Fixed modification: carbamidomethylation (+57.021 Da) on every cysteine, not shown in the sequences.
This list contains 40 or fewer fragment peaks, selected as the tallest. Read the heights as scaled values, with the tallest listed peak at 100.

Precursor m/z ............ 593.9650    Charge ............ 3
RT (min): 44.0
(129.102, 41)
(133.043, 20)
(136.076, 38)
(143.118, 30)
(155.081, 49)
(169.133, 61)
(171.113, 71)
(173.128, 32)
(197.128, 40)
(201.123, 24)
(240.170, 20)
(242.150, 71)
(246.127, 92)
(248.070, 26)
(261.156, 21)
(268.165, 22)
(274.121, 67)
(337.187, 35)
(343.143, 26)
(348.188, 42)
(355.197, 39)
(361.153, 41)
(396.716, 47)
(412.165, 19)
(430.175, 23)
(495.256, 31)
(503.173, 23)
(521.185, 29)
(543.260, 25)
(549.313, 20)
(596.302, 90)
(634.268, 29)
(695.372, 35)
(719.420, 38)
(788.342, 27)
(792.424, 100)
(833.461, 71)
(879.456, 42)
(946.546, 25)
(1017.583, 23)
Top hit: CLSCIPGLSPVTFSNK 99%
Mods: only the fixed ones | Intensity explained: 75% | Backbone bonds with an ion: 12 of 15 | Protein match: Aminotransferase class-V (VSAL_I0445, B6ELR7) | Location: 197-212 | Taxon: Aliivibrio salmonicida | Neutral mass: 1778.873 Da | Order not shown by the fragments: C1-L2, P6-G7, N15-K16
Fragment assignments: 792.424 = y7+, 246.127 = a2+, 596.302 = y5+, 171.113 = int(GL), 274.121 = b2+, 169.133 = int(PV-CO), 155.081 = int(PG), 396.716 = y7++, 879.456 = y8+, 348.188 = y3+, 361.153 = b3+, 129.102 = y1-H2O+, 197.128 = int(PV), 355.197 = int(PGLS), 695.372 = y6+, 173.128 = int(LS-CO), 495.256 = y4+, 143.118 = int(GL-CO), 521.185 = b4+, 634.268 = b5+, 788.342 = b7+, 248.070 = int(SC), 343.143 = b3-H2O+, 201.123 = int(LS), 503.173 = b4-H2O+, 268.165 = int(IPG), 261.156 = y2+, 133.043 = a1+

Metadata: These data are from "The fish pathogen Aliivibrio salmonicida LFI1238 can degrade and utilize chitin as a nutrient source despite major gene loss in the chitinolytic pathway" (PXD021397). The sample analysed here came from Aliivibrio salmonicida LFI1238. Conditions of this sample: strain: LFI1238; medium: minimal medium with 1% beta-chitin as sole carbon source; time: mid-exponential phase. The sample was digested using trypsin. For these measurements the instrument was Q Exactive and fragmentation was done by HCD.